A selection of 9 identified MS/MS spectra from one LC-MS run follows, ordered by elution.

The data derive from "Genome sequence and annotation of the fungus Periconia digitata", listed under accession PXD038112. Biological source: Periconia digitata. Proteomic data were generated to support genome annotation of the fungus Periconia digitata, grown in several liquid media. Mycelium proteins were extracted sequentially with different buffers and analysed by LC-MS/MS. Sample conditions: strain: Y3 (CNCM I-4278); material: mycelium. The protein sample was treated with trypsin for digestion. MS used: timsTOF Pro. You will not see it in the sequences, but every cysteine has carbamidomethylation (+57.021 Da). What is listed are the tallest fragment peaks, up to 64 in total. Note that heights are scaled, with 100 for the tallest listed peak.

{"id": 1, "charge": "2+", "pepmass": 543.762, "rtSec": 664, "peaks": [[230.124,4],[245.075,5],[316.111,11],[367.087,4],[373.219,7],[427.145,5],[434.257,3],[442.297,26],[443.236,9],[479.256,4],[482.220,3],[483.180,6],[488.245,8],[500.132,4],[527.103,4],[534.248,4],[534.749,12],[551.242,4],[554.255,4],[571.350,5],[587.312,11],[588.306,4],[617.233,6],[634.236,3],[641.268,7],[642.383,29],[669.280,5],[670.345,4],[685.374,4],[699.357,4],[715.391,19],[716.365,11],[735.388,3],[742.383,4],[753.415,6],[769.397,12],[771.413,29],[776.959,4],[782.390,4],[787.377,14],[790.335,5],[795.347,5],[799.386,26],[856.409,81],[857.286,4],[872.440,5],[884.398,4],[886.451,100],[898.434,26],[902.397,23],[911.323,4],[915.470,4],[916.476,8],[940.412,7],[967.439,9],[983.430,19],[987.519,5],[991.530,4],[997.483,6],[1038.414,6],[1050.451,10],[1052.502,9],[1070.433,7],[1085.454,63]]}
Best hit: AEDEAEPVVK 0.99
Mods: none
Theoretical neutral mass: 1085.5241 Da
Bonds covered: 6 of 9
Protein: RRM domain-containing protein (PDIGIT_LOCUS4584, A0A9W4U8S1)
Ions assigned:
y4: 442.297
y5: 571.350
y6: 642.383
y7: 771.413
y8: 886.451
b3: 316.111
b9: 940.412
y7-H2O: 753.415
y9-H2O: 997.483
b4-H2O: 427.145
precursor-H2O++: 534.749

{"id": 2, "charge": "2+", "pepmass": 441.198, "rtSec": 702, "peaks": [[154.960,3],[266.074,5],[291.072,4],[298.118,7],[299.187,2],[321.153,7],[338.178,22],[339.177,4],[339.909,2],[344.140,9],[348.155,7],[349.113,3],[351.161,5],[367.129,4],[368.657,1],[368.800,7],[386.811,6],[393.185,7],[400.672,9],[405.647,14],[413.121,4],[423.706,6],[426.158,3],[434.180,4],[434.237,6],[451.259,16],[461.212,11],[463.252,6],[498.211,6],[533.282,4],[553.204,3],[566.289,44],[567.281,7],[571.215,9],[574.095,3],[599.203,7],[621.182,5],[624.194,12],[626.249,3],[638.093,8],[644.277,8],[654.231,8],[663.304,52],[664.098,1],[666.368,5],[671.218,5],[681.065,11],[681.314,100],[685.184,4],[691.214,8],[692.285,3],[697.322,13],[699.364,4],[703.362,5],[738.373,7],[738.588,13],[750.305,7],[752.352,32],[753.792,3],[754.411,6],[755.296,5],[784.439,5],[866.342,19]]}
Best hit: EADDLYR 0.99
Mods: none
Theoretical neutral mass: 880.3927 Da
Bonds covered: 5 of 6
Protein: Actin cytoskeleton-regulatory complex protein PAN1 (PDIGIT_LOCUS14831, A0A9W4XWY8)
Ions assigned:
y2: 338.178
y3: 451.259
y4: 566.289
y5: 681.314
y6: 752.352
y2-NH3: 321.153
y3-NH3: 434.237
y5-H2O: 663.304
b4-H2O: 413.121
int(DDL): 344.140

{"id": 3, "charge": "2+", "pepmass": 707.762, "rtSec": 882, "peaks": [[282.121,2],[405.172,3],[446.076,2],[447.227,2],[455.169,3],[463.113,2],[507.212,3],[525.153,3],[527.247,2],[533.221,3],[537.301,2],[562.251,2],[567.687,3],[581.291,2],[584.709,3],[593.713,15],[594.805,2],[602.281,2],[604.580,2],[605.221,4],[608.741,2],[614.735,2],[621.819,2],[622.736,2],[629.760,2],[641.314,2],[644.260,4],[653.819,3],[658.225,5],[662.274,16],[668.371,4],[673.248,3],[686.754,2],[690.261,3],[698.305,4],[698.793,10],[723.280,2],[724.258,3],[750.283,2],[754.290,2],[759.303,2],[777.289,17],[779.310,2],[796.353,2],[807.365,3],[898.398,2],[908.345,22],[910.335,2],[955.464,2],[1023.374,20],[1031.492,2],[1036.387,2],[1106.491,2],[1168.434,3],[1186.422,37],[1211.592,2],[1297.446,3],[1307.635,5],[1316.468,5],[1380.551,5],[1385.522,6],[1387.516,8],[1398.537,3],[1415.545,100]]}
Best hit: VEYDMDEQDDR 0.99
Mods: none
Theoretical neutral mass: 1413.5354 Da
Bonds covered: 7 of 10
Protein: Bromodomain and PHD finger-containing protein (PDIGIT_LOCUS9092, A0A9W4XLH5)
Ions assigned:
y3: 405.172
y4: 533.221
y5: 662.274
y6: 777.289
y7: 908.345
y8: 1023.374
y9: 1186.422
y9++: 593.713
b4: 507.212
y5-H2O: 644.260
y6-H2O: 759.303
y9-H2O: 1168.434
y9-H2O++: 584.709
y10-H2O: 1297.446

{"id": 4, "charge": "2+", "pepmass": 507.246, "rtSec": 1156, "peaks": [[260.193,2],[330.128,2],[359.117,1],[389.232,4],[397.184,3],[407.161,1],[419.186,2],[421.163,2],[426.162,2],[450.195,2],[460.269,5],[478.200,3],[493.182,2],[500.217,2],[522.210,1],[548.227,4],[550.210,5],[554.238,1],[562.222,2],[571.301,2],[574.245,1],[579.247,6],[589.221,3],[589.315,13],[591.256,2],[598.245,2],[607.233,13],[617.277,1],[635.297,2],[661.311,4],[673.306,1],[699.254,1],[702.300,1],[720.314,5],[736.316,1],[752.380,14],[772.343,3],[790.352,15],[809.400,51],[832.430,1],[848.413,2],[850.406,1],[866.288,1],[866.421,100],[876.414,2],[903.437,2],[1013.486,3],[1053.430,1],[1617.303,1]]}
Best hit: FGGYEAELK 0.99
Mods: none
Theoretical neutral mass: 1012.4866 Da
Bonds covered: 7 of 8
Protein: t-SNARE coiled-coil homology domain-containing protein (PDIGIT_LOCUS1548, A0A9W4U486)
Ions assigned:
y2: 260.193
y3: 389.232
y4: 460.269
y5: 589.315
y6: 752.380
y7: 809.400
y8: 866.421
y5-H2O: 571.301
y8-H2O: 848.413
b4-H2O: 407.161
precursor: 1013.486
int(EAE): 330.128

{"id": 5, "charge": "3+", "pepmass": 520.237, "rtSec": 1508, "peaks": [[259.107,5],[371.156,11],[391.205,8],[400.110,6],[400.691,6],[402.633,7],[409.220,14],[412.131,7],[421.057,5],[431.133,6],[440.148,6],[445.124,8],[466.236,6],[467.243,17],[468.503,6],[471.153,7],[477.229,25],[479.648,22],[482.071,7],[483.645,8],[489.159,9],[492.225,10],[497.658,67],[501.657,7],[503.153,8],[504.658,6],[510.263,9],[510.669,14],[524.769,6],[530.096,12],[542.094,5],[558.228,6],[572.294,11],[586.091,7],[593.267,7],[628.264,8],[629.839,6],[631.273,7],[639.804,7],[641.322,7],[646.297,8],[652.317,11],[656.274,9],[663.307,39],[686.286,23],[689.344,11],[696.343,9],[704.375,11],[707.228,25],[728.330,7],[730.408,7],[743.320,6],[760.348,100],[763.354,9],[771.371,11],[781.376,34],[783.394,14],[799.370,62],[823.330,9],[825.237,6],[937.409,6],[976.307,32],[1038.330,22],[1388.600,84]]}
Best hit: GLGFHDTAPWDQSK 0.90
Mods: none
Theoretical neutral mass: 1557.7212 Da
Bonds covered: 5 of 13
Protein: Homoserine kinase (PDIGIT_LOCUS7886, A0A9W4UHJ0)
Ions assigned:
y4: 477.229
y5: 663.307
y6: 760.348
y12: 1388.600
b7: 728.330
b8: 799.370
y6-NH3: 743.320
y12-NH3++: 686.286
a8: 771.371

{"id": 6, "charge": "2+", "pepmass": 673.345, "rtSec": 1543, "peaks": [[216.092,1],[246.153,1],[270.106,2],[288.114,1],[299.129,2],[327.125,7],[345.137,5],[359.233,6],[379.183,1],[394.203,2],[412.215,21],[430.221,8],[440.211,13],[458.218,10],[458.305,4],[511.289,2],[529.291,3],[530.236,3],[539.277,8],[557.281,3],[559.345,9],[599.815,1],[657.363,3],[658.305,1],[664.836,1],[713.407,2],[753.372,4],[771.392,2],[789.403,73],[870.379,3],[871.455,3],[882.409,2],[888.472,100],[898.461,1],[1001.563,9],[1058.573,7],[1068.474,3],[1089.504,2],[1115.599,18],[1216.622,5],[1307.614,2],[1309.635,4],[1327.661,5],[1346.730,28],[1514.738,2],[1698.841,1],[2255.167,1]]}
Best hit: ETGGIVDDTVIAR 0.99
Mods: none
Theoretical neutral mass: 1344.6885 Da
Bonds covered: 10 of 12
Protein: Aminomethyltransferase (PDIGIT_LOCUS7318, A0A9W4UDL8)
Ions assigned:
y2: 246.153
y3: 359.233
y4: 458.305
y5: 559.345
y7: 789.403
y8: 888.472
y9: 1001.563
y10: 1058.573
y11: 1115.599
y12: 1216.622
b3: 288.114
b4: 345.137
b5: 458.218
b6: 557.281
y7-H2O: 771.392
y8-NH3: 871.455
y12-H2O++: 599.815
b3-H2O: 270.106
b4-H2O: 327.125
b5-H2O: 440.211
b6-H2O: 539.277
b9-H2O: 870.379
a6: 529.291
precursor-NH3++: 664.836

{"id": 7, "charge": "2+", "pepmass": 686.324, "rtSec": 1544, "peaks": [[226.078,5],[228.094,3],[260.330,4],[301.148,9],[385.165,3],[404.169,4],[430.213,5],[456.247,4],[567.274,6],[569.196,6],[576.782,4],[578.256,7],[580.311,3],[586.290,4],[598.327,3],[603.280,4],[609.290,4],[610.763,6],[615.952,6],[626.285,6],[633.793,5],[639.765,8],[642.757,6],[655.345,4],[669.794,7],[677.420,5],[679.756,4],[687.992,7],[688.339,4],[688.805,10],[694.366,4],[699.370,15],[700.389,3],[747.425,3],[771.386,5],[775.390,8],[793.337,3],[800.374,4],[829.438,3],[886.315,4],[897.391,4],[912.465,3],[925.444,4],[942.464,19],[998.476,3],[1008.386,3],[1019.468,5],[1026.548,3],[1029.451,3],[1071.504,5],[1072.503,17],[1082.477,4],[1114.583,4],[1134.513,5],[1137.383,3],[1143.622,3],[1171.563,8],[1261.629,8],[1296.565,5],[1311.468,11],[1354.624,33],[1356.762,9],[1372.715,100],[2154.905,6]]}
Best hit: SNVENETYLFR 0.90
Mods: none
Theoretical neutral mass: 1370.6466 Da
Bonds covered: 4 of 10
Protein: Uncharacterized protein (PDIGIT_LOCUS6800, A0A9W4UCM3)
Ions assigned:
y4: 598.327
y5: 699.370
y7: 942.464
y8: 1071.504
b3: 301.148
y7-NH3: 925.444
y9-H2O++: 576.782
y10-H2O++: 633.793

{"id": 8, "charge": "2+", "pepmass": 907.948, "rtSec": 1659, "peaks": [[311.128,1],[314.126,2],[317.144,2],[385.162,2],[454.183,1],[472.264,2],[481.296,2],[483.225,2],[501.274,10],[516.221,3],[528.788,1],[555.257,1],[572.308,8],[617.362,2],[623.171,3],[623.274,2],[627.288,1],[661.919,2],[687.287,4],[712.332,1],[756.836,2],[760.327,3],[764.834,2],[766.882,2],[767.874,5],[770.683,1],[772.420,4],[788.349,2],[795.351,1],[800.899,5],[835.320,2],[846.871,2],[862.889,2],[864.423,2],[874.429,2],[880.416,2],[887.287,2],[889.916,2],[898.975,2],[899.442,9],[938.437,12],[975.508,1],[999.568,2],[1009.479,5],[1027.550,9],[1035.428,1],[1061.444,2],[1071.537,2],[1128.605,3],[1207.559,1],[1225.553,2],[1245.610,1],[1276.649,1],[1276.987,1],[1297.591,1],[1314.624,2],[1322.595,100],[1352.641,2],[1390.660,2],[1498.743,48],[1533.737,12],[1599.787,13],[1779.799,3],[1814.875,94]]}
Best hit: SQTPSADTPSASIAPWAK 0.90
Mods: none
Theoretical neutral mass: 1813.8846 Da
Bonds covered: 8 of 17
Protein: GYF domain-containing protein (PDIGIT_LOCUS7171, A0A9W4XV68)
Ions assigned:
y4: 501.274
y5: 572.308
y7: 772.420
y10: 1027.550
y11: 1128.605
y15: 1498.743
y16: 1599.787
y17++: 864.423
b3: 317.144
b7: 687.287
b8: 788.349
b14: 1314.624
b5-H2O: 483.225
b13-H2O: 1225.553
b14-NH3: 1297.591
precursor-NH3++: 899.442
precursor: 1814.875

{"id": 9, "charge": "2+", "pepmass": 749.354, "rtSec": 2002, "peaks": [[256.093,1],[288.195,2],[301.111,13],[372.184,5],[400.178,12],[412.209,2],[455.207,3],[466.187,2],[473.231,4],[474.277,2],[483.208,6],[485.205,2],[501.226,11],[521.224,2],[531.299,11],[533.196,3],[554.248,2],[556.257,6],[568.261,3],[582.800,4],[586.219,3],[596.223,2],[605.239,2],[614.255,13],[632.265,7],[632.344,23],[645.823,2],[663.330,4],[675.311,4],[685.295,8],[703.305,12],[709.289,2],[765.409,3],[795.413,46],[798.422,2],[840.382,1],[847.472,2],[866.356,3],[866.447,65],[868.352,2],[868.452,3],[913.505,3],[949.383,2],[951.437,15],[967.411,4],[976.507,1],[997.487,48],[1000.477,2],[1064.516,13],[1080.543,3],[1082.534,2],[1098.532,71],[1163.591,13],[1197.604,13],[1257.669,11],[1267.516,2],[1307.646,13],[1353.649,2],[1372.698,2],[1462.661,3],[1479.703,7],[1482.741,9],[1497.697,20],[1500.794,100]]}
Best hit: GDQVTMAYTGWLR 0.99
Mods: none
Theoretical neutral mass: 1496.7082 Da
Bonds covered: 10 of 12
Protein: peptidylprolyl isomerase (PDIGIT_LOCUS5392, A0A9W4UAI2)
Ions assigned:
y2: 288.195
y3: 474.277
y4: 531.299
y5: 632.344
y6: 795.413
y7: 866.447
y8: 997.487
y9: 1098.532
y10: 1197.604
y11++: 663.330
b3: 301.111
b4: 400.178
b5: 501.226
b6: 632.265
b7: 703.305
b8: 866.356
b9: 967.411
y11-H2O: 1307.646
b5-H2O: 483.208
b6-H2O: 614.255
b7-H2O: 685.295
a4: 372.184
a5: 473.231
a7: 675.311
precursor: 1497.697